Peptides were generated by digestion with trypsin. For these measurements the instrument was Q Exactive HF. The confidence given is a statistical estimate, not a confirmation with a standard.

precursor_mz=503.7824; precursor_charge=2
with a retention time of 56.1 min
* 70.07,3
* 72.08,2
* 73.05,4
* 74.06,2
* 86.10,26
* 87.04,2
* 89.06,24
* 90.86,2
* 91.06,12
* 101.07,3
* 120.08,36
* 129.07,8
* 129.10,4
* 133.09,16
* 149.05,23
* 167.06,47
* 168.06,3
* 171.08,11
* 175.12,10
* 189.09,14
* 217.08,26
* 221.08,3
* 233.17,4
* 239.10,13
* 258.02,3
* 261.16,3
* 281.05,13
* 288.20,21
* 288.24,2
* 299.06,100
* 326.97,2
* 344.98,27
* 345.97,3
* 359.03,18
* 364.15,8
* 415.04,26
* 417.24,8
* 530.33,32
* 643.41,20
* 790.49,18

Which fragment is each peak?
175.12: y1; 288.20: y2; 417.24: y3; 530.33: y4; 643.41: y5; 790.49: y6; 217.08: b2; 364.15: b3; 74.06: a1; 189.09: a2; 86.10: imm L/I; 120.08: imm F

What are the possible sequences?
TDFLLELR
Confidence in the match: secure

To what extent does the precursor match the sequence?
The computed m/z is 503.7820; the error is therefore +0.7 ppm.